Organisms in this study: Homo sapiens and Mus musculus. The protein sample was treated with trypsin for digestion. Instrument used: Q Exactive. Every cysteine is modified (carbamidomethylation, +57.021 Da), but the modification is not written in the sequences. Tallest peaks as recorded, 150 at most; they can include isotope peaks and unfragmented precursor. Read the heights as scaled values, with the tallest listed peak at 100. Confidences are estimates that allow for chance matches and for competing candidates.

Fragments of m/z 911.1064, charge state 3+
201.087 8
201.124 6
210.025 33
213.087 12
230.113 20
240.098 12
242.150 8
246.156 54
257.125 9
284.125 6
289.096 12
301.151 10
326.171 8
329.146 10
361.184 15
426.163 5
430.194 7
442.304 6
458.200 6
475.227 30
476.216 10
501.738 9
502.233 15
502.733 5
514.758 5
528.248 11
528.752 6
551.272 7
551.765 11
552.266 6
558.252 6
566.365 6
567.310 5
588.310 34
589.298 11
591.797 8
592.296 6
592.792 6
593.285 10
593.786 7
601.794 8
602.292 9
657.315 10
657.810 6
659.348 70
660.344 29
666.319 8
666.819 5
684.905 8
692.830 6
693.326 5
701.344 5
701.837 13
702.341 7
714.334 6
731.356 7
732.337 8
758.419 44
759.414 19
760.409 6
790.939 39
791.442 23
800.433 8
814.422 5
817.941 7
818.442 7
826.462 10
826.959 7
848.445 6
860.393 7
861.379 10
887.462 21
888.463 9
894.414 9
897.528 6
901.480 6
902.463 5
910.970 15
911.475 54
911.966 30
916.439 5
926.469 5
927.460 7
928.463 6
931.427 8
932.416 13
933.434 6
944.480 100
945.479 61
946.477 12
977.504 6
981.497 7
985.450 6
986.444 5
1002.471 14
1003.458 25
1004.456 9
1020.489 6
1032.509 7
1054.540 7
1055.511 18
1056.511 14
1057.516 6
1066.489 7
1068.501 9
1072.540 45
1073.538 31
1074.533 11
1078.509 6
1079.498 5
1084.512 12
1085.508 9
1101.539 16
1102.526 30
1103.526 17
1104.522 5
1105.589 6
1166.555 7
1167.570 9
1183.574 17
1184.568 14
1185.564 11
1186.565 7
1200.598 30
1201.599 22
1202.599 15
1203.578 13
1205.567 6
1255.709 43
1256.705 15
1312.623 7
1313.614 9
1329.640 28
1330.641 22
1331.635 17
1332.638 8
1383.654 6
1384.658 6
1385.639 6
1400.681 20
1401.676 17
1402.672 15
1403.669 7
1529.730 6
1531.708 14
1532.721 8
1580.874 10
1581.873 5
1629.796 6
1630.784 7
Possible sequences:
* CQN[Deamidated]SKLEAAVTQAEQQGEVALNDAR (good)
Mods: deamidation on N3
Formula: C110H183N35O44S
Mass error: +3.5 ppm
Explained intensity: 65%
Bond coverage: 19 of 24
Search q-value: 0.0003
Stretches of unproven order: C1-Q2, N3-L6, A24-R25
Annotated peaks: y9 at 944.48 | y6 at 659.35 | y9 M+1 at 945.48 | y2 at 246.16 | y10 at 1072.54 | y7 at 758.42 | y5 at 588.31 | y10 M+1 at 1073.54 | b10 at 1102.53 | y4 at 475.23 | y11 at 1200.60 | y12 at 1329.64 | b9 at 1003.46 | y11 M+1 at 1201.60 | y12 M+1 at 1330.64 | y8 at 887.46 | int. TQ at 230.11 | y13 at 1400.68 | y10-NH3 at 1055.51 | b10 M+1 at 1103.53 | y11-NH3 at 1183.57 | y12 M+2 at 1331.64 | y13 M+1 at 1401.68 | y11 M+2 at 1202.60 | b9++ at 502.23 | y3 at 361.18 | y13 M+2 at 1402.67 | y11-NH3 M+1 at 1184.57 | b14 at 1531.71 | y10-NH3 M+1 at 1056.51 | b11 at 1203.58 | b8 at 932.42 | b13++ at 701.84 | y9 M+2 at 946.48 | b10-H2O at 1084.51 | b2 at 289.10 | a10 at 1074.53 | y11-NH3 M+2 at 1185.56 | b10++ at 551.77 | int. TQA at 301.15 | b12-H2O++ at 657.32 | int. QAE at 329.15 | b11-H2O++ at 593.29 | b7 at 861.38 | b9 M+1 at 1004.46 | b16++ at 894.41 | y8 M+1 at 888.46 | b12-H2O at 1313.61 | b10-H2O M+1 at 1085.51 | b11++ at 602.29 | int. QQ at 257.13 | y11-H2O++ at 591.80 | int. EA at 201.09 | b6 at 732.34 | y12 M+3 at 1332.64 | b12++ at 666.32 | b14 M+1 at 1532.72 | int. AAV at 242.15 | b11-H2O++ M+1 at 593.79 | y12-NH3 at 1312.62 | b13++ M+1 at 702.34 | y9-NH3 at 927.46 | y10-H2O at 1054.54 | y13 M+3 at 1403.67 | int. TQAE at 430.19 | y11-NH3 M+3 at 1186.57 | y15 at 1629.80 | b9-H2O at 985.45 | b13-NH3 at 1385.64 | y11-H2O++ M+1 at 592.30 | b13-H2O at 1384.66 | y9-NH3 M+1 at 928.46 | b10++ M+1 at 552.27 | int. VT at 201.12 | y10-NH3 M+2 at 1057.52 | y13-NH3 at 1383.65 | b12-H2O++ M+1 at 657.81 | y4-NH3 at 458.20 | b13-H2O++ at 692.83 | b13-H2O++ M+1 at 693.33 | b10 M+2 at 1104.52 | b12++ M+1 at 666.82 | b9++ M+1 at 502.73 | y9-H2O at 926.47